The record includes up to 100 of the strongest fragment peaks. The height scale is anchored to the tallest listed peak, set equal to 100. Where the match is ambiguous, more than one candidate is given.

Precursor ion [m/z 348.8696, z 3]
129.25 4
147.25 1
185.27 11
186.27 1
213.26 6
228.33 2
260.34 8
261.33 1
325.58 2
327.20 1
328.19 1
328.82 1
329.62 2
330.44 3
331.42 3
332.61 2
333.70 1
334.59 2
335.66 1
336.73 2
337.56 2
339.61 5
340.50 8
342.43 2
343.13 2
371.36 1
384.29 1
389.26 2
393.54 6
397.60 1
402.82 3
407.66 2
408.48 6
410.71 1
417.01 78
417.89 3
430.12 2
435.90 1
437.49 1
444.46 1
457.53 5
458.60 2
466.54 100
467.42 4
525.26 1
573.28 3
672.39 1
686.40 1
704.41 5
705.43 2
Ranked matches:
- LVKEGEEIK (confidence 0.99)
PTMs: none; Chemical formula: C46H81N11O16; Monoisotopic mass: 1043.5863 Da; Share of listed intensity explained: 72%; Neutral mass: 1043.587 Da
Peak labels: 129.25 -> y1-H2O, 185.27 -> a2, 213.26 -> b2, 260.34 -> y2, 393.54 -> b7^2, 417.01 -> y7^2, 466.54 -> y8^2, 704.41 -> y6, 705.43 -> y6 M+1

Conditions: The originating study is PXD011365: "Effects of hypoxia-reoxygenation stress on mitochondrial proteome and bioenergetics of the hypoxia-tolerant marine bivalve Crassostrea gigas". The origin of the sample is Magallana gigas. Sample conditions: material: gill mitochondria; extract: phosphoprotein-enriched mitochondrial proteins. Proteolytic enzyme: trypsin. The fragment scans are low resolution (about ±0.5 m/z).